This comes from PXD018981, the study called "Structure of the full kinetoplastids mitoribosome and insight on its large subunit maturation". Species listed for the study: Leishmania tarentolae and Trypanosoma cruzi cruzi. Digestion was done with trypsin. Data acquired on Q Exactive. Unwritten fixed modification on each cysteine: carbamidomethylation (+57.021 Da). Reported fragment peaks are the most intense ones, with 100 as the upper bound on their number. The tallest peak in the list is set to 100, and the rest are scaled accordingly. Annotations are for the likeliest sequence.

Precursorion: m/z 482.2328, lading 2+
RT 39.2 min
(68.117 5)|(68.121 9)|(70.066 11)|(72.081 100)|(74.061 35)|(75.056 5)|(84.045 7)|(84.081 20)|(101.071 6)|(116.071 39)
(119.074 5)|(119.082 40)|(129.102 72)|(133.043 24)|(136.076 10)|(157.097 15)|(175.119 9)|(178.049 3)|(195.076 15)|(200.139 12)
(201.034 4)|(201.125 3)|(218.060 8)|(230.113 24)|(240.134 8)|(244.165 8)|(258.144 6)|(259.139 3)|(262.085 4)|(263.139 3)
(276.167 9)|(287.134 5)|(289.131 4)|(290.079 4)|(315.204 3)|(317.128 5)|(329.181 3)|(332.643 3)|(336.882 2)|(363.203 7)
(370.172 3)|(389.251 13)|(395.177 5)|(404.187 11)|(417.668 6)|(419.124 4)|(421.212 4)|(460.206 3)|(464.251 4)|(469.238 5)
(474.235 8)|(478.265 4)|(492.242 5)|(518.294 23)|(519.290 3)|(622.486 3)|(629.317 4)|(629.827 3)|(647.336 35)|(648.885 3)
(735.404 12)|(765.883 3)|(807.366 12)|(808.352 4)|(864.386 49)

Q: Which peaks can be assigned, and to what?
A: 175.119 = y1+, 276.167 = y2+, 389.251 = y3+, 518.294 = y4+, 647.336 = y5+, 807.366 = y6+, 404.187 = y6++, 864.386 = y7+, 157.097 = b2+, 317.128 = b3+, 259.139 = y2-NH3+, 395.177 = y6-H2O++, 129.102 = a2+, 289.131 = a3+, 218.060 = internal GC, 262.085 = internal CE-CO, 290.079 = internal CE, 419.124 = internal CEE, 72.081 = V immonium, 74.061 = T immonium, 84.045 = E-H2O immonium, 133.043 = C(cam) immonium

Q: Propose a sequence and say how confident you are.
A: VGCEEITR
Posterior probability: 0.99
Runners-up: none

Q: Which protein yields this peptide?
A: Uncharacterized protein (C4B63_58g46, A0A2V2V5G4, Trypanosoma cruzi), residues 12 to 19 (shared; other genes: 2).